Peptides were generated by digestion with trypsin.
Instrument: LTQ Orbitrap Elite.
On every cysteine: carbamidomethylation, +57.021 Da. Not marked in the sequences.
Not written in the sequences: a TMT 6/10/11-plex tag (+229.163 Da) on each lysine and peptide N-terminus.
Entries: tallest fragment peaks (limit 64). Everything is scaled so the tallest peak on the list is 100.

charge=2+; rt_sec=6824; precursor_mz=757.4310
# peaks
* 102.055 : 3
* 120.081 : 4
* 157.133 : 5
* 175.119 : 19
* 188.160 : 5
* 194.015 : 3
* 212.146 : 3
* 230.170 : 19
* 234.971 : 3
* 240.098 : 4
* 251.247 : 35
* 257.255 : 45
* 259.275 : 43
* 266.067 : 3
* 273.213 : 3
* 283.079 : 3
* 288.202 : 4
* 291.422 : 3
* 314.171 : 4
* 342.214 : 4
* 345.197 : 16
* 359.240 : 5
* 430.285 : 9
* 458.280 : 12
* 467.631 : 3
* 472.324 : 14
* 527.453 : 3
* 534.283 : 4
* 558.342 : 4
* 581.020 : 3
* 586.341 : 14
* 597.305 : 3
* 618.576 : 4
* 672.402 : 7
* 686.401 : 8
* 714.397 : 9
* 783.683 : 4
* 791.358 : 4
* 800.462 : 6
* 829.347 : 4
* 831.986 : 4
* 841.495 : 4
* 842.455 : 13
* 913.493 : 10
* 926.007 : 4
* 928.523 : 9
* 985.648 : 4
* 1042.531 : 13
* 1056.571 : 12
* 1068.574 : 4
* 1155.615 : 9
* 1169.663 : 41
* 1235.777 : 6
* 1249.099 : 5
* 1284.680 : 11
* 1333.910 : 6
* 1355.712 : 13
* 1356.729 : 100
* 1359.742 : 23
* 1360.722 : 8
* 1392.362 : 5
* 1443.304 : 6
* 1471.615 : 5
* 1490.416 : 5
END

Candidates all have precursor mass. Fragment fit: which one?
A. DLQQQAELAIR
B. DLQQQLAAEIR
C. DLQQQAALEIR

It is A, DLQQQAELAIR.

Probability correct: 99%
Peak labels:
175.12 → y1+
288.20 → y2+
359.24 → y3+
472.32 → y4+
672.40 → y6+
800.46 → y7+
928.52 → y8+
1056.57 → y9+
1169.66 → y10+
345.20 → b1+
458.28 → b2+
586.34 → b3+
714.40 → b4+
842.46 → b5+
913.49 → b6+
1042.53 → b7+
1155.62 → b8+
342.21 → y3-NH3+
430.29 → a2+
558.34 → a3+
686.40 → a4+
314.17 → int AEL
102.06 → Imm-E
230.17 → whole tag